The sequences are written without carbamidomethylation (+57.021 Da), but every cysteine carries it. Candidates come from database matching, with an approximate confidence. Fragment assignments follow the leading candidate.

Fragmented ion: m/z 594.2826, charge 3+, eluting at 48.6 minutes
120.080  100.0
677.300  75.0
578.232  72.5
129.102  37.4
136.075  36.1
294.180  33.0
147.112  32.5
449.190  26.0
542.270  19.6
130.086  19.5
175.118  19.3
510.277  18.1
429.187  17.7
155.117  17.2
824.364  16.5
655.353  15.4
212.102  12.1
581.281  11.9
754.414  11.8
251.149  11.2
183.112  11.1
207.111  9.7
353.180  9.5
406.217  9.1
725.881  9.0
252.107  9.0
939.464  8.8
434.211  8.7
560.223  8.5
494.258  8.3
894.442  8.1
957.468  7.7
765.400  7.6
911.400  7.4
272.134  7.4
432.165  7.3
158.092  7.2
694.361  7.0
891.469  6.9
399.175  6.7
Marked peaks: 175.118 (y1) | 449.190 (y3) | 578.232 (y4) | 677.300 (y5) | 824.364 (y6) | 911.400 (y7) | 429.187 (b3) | 542.270 (b4) | 655.353 (b5) | 957.468 (b8) | 158.092 (y1-NH3) | 272.134 (y2-NH3) | 432.165 (y3-NH3) | 560.223 (y4-H2O) | 939.464 (b8-H2O) | 251.149 (HL internal) | 120.080 (immonium F) | 136.075 (immonium Y)
Best match: YQHLITNSFVECNR
Confidence in the match: 0.99
PTMs: only the fixed ones; Formula: C77H117N23O24S; Calculated monoisotopic mass: 1779.8363 Da; Error: -5.8 ppm; Intensity explained: 60%; Organism: Mus musculus

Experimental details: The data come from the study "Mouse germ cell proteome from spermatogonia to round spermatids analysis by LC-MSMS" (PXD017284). Sample source (organism): Mus musculus. Conditions of this sample: material: male germ cells; fraction: fraction 4. Proteins were digested with trypsin. Acquired on Q Exactive HF with HCD.